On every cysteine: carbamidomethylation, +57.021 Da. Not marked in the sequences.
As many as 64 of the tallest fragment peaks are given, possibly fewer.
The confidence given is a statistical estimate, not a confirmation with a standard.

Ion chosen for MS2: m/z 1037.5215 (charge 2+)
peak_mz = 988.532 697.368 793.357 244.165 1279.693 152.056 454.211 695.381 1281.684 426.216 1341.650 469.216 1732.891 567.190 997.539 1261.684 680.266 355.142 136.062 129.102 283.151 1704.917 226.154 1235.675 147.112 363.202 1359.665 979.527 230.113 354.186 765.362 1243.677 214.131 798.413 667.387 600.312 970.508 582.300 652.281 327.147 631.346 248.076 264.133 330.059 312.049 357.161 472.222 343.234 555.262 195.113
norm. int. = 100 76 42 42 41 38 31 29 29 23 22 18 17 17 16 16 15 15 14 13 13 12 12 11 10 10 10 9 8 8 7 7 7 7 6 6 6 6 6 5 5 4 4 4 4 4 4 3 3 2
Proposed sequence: RGS(+79.97)ADIIPLTATTPPCVPK
Reliability: 0.99
Next best: n/a
Chemical formula: C87H149N24O30PS; Monoisotopic mass: 2073.0330 Da; Precursor error: -2.2 ppm; Explained intensity: 73%; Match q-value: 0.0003; Protein's organism: Mus musculus; Order taken from the database: R1-G2, S3-D5, P8-T10, A11-T12, P15-C16
Peak annotations: 129.102 (y1-H2O); 147.112 (y1); 195.113 (internal PP); 214.131 (b2); 226.154 (y2-H2O); 244.165 (y2); 283.151 (b3-H3PO4); 343.234 (y3); 354.186 (b4-H3PO4); 355.142 (internal PPC); 357.161 (internal PCV); 454.211 (internal PPCV); 469.216 (b5-H3PO4); 567.190 (b5); 582.300 (b6-H3PO4); 600.312 (y5); 652.281 (a6); 680.266 (b6); 695.381 (b7-H3PO4); 697.368 (y6); 765.362 (a7); 793.357 (b7); 798.413 (y7); 970.508 (y9); 988.532 (precursor-H3PO4++); 1279.693 (b13-H3PO4); 1281.684 (y12); 1359.665 (b13-H2O); 1732.891 (b17-H3PO4)

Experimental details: Taxon: Mus musculus. Recorded for this sample: strain: MMTV-PyMT tumour-derived cancer cells; material: cultured tumour epithelial cells; time: 2 days; extract: phosphopeptides (TiO2 enrichment). Digestion protease: trypsin. The instrument in this experiment was Q Exactive.